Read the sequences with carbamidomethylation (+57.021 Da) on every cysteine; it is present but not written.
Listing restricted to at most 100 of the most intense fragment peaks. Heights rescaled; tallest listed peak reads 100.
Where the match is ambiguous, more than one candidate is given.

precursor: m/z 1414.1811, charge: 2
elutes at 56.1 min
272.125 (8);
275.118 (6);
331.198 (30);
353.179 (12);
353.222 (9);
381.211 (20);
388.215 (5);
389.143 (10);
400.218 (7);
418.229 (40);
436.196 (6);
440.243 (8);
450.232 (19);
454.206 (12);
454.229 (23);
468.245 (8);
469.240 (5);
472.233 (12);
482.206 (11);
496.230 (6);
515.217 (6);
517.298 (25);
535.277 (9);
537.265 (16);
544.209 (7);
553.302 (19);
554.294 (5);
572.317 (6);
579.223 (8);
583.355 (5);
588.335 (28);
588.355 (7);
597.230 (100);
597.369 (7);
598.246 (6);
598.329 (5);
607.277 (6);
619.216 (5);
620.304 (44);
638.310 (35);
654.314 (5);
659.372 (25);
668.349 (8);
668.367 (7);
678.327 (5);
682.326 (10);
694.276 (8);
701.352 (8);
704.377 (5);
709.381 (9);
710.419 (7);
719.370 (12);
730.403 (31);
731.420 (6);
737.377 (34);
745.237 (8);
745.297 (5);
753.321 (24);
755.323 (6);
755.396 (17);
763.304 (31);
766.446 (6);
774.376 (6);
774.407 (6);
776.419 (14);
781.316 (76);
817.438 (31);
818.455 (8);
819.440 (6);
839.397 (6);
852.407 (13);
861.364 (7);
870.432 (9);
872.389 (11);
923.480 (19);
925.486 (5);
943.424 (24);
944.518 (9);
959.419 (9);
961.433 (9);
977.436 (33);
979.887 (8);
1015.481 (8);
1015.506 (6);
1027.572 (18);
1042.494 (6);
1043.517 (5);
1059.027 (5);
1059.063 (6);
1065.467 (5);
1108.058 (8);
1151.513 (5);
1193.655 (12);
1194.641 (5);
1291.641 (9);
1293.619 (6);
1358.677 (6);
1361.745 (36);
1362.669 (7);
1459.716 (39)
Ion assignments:
m/z 331.198: y3 +PSK
m/z 418.229: y4 +S
m/z 517.298: y5 +V
m/z 588.335: y6 +A
m/z 659.372: y7 +A
m/z 730.403: y8 +A
m/z 817.438: y9 +S
m/z 1027.572: y11 +PL
m/z 1291.641: y13 +PS[+79.9663]
m/z 1362.669: y14 +A
m/z 1459.716: y15 +P
m/z 1015.506: y21++
m/z 1059.027: y22++ +S
m/z 400.218: y4-H2O
m/z 1193.655: y13-H3PO4
m/z 1361.745: y15-H3PO4
m/z 482.206: b4-NH3
m/z 597.230: b5-NH3
m/z 694.276: b6-NH3
m/z 781.316: b7-NH3
m/z 977.436: b9-NH3
m/z 1151.513: b11-NH3
m/z 272.125: internal SPS
m/z 381.211: internal PSPV
m/z 389.143: internal SWD
m/z 468.245: internal PSPVS
Putative peptide: QPSWDPSPVSSTVPAPS[+79.9663]PLSAAAVSPSK
Chance of being right: 90%
Molecular formula: C122H192N31O44P | Monoisotopic mass: 2826.3477 Da | Bond coverage: 13 of 27 | From protein: Reticulon-4 (RTN4, Q9NQC3)

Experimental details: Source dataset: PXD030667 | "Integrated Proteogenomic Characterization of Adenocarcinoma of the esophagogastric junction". The biological material was derived from Homo sapiens. Digested with trypsin. For these measurements the instrument was autoflex.